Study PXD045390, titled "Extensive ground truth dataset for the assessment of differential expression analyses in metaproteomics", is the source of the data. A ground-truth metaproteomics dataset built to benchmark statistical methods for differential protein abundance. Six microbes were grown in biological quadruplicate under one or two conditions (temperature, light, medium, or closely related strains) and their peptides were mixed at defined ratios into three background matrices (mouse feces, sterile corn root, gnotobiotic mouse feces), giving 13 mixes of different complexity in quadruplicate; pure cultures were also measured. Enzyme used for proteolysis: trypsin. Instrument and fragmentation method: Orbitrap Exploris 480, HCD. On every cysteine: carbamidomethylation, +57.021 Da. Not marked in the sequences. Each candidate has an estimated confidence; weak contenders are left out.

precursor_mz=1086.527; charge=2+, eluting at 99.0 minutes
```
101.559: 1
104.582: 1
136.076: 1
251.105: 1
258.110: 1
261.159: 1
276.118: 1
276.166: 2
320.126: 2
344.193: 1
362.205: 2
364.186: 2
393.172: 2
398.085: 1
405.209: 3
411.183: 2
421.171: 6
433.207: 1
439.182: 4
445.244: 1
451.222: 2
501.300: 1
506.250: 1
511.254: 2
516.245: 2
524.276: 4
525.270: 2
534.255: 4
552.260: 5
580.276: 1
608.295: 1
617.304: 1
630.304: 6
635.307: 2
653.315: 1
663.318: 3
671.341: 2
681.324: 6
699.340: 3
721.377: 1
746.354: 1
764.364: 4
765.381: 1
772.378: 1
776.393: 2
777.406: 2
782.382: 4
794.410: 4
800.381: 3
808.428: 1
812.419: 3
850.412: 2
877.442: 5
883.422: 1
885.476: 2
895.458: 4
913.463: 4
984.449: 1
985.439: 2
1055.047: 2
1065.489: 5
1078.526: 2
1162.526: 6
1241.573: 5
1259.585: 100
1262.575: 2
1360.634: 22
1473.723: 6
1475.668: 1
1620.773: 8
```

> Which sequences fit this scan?
TSSYIFLTPPGGTSATADETR
Match confidence: 0.99

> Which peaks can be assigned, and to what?
136.08 imm. Y, 251.11 int. SY, 258.11 b3-H2O, 261.16 int. IF, 276.12 b3, 276.17 y2, 362.21 int. FLT, 364.19 int. SYI, 405.21 y3, 421.17 b4-H2O, 439.18 b4, 451.22 int. SSYI, 511.25 int. SYIF, 534.26 b5-H2O, 552.26 b5, 630.30 y13²⁺, 671.34 a6, 681.32 b6-H2O, 699.34 b6, 794.41 b7-H2O, 812.42 b7, 885.48 a8, 895.46 b8-H2O, 913.46 b8, 1065.49 y11, 1162.53 y12, 1241.57 y13-H2O, 1259.59 y13, 1360.63 y14, 1473.72 y15, 1620.77 y16